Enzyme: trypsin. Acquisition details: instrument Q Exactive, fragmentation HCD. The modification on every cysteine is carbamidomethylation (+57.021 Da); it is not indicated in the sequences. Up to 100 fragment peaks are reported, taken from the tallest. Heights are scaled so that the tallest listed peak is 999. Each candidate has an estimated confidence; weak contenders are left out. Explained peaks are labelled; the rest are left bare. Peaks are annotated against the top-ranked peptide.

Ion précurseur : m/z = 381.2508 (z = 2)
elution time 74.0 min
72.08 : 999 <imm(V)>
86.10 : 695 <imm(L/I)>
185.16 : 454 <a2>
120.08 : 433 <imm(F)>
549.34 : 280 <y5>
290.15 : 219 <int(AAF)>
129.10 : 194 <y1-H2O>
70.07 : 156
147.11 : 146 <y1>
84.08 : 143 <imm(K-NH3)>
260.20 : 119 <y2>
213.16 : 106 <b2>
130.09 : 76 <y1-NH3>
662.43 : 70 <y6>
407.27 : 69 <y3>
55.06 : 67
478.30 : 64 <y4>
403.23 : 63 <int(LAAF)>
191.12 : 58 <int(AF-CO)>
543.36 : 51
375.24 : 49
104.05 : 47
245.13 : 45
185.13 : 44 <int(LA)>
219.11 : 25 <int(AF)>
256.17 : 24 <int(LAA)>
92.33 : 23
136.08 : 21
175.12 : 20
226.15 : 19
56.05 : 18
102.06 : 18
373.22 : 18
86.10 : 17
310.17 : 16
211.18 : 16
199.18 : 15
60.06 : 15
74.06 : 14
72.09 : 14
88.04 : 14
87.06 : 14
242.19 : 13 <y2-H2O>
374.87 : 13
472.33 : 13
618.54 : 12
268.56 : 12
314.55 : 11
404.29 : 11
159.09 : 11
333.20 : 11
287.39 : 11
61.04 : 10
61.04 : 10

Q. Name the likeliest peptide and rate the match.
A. VLAAFLK
Probability: 0.99

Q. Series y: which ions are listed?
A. y1, y2, y3, y4, y5 and y6.

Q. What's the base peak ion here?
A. The identity of the m/z 72.08 peak is imm(V): the immonium ion of valine.

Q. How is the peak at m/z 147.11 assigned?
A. The peak at m/z 147.11 belongs to y1, i.e. the last residue (K), charge 1+.